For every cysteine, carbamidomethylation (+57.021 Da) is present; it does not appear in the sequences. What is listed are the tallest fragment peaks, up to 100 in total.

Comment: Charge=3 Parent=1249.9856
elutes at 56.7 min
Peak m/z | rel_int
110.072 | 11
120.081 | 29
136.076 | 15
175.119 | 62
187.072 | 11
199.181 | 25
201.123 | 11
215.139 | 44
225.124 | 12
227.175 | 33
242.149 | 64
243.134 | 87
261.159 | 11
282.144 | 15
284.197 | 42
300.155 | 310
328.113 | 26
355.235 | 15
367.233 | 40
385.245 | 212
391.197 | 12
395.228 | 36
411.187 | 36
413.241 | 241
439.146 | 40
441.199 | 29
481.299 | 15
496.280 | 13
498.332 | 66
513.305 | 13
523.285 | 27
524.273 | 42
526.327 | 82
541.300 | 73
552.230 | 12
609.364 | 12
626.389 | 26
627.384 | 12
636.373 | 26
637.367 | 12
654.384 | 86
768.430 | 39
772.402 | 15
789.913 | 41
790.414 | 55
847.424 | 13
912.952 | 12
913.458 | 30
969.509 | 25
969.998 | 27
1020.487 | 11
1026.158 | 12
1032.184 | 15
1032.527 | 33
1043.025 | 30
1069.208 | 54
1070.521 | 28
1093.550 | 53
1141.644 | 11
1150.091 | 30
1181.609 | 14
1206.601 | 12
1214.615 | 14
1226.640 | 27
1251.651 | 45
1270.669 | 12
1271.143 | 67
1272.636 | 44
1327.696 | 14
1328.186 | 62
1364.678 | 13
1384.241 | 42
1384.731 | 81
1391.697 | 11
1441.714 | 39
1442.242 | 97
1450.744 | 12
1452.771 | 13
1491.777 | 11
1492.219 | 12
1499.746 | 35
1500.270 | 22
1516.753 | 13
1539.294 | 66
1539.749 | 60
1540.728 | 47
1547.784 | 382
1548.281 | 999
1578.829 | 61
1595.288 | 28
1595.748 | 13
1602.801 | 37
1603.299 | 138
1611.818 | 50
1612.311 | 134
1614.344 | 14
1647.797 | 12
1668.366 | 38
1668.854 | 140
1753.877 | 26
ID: LEGLIQPDDLINQLTFIMDANQTYLVSERLER
Confidence: almost certain, 99%
Mods: none
Formula: C165H267N43O54S
Precursor error: +4.3 ppm
Share of listed intensity explained: 76%
Bond coverage: 16 of 31
Species: Homo sapiens
Order taken from the database: L1-E2, P7-D9, N12-Q13, A20-E31
Peak labels: 175.119 is y1, 1578.829 is y13, 789.913 is y13^2+, 847.424 is y14^2+, 912.952 is y15^2+, 969.509 is y16^2+, 1043.025 is y17^2+, 1093.550 is y18^2+, 1150.091 is y19^2+, 1271.143 is y21^2+, 1327.696 is y22^2+, 1384.241 is y23^2+, 1547.784 is y26^2+, 1611.818 is y27^2+, 1668.366 is y28^2+, 243.134 is b2, 300.155 is b3, 413.241 is b4, 526.327 is b5, 654.384 is b6, 772.402 is y6-NH3, 1539.294 is y26-NH3^2+, 1602.801 is y27-H2O^2+, 1603.299 is y27-NH3^2+, 225.124 is b2-H2O, 282.144 is b3-H2O, 395.228 is b4-H2O, 636.373 is b6-H2O, 637.367 is b6-NH3, 215.139 is a2, 385.245 is a4, 498.332 is a5, 626.389 is a6, 187.072 is internal EG, 199.181 is internal LI-CO, 227.175 is internal LI, 242.149 is internal IQ, 261.159 is internal FI, 284.197 is internal GLI, 328.113 is internal PDD, 355.235 is internal LIQ, 441.199 is internal PDDL, 120.081 is imm F, 136.076 is imm Y, 790.414 is y13^2+ 13C, 1384.731 is y23^2+ 13C, 1548.281 is y26^2+ 13C, 1612.311 is y27^2+ 13C, 1668.854 is y28^2+ 13C

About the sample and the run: The sample was prepared from Homo sapiens. The digest was prepared with trypsin. Fragmentation used: HCD.